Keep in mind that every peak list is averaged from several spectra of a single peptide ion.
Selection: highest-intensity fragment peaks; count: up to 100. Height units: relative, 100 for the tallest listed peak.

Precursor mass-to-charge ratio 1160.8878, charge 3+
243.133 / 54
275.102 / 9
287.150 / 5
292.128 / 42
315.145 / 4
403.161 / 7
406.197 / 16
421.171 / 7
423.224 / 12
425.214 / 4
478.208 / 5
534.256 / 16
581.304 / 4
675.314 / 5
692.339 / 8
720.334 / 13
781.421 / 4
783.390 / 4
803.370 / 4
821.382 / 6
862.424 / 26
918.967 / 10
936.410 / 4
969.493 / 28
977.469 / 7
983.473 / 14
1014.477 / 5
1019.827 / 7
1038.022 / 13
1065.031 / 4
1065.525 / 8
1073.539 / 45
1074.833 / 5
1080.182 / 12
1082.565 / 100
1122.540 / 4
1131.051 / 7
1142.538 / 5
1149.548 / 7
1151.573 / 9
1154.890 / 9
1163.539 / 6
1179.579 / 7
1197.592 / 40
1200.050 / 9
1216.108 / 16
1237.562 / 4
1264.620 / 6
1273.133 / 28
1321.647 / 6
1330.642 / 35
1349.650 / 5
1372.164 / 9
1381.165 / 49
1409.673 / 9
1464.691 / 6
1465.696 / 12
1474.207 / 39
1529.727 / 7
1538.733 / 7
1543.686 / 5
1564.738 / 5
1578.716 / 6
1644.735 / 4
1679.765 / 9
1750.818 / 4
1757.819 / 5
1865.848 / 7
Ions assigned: b2 243.133; QW-CO internal 287.150; YQ internal 292.128; QW internal 315.145; WTN(deam) internal 403.161; b3 406.197; EYQ internal 421.171; y3 425.214; YQW internal 478.208; b4 534.256; y5 581.304; a5 692.339; b5 720.334; y7 781.421; y14 2+ 783.390; b6-H2O 803.370; b6 821.382; y16 2+ 862.424; y17 2+ 918.967; b7 936.410; y18 2+ 969.493; y19 2+ 1038.022; y20-NH3 2+ 1065.031; y20-NH3 2+ iso1 1065.525; y20 2+ 1073.539; y29 3+ 1080.182; y10 1082.565; y21-NH3 2+ 1122.540; y21 2+ 1131.051; b20 2+ 1142.538; precursor-H2O 3+ 1154.890; b9 1163.539; y11-H2O 1179.579; y11 1197.592; b21 2+ 1200.050; y23 2+ 1216.108; y24-NH3 2+ 1264.620; y24 2+ 1273.133; y25-H2O 2+ 1321.647; y25 2+ 1330.642; y26-H2O 2+ 1372.164; y26 2+ 1381.165; y13 1409.673; y27-NH3 2+ 1465.696; y27 2+ 1474.207; y28-NH3 2+ 1529.727; b13 1543.686; b14 1644.735; b15 1757.819
Ranking: {"LEYQWTN(deam)NIGDAHTIGTRPDN(deam)GMLSLGVSYR": "high", "LEYQWTNN(deam)IGDAHTIGTRPDN(deam)GMLSLGVSYR": "very low"}
Matched intensity: 85%
Organism: Escherichia coli
Order not shown by the fragments: L1-E2, G16-T17, P19-D20, G22-L24, S25-L26, G27-V28, S29-R31

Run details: The sample was taken from Escherichia coli. Peptides were fragmented with HCD.